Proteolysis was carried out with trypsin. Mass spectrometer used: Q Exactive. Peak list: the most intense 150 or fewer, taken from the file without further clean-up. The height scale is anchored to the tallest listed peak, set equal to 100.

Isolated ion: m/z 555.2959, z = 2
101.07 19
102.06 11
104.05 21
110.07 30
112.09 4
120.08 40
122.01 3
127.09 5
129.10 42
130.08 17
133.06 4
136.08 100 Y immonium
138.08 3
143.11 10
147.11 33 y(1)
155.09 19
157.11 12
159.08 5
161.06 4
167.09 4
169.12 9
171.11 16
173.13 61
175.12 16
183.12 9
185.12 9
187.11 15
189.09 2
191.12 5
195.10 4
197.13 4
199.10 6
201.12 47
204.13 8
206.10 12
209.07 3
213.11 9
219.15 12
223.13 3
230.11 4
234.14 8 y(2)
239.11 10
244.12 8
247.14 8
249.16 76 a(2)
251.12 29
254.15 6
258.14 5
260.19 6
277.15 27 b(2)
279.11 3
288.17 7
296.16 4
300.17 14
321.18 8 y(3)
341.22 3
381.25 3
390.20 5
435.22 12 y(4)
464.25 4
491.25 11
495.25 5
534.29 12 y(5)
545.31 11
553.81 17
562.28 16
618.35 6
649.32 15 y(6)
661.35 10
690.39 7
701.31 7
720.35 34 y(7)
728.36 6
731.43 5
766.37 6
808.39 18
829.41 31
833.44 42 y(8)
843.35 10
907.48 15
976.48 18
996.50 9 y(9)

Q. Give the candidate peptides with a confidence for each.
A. LYLADVNSSK (confidence 99%)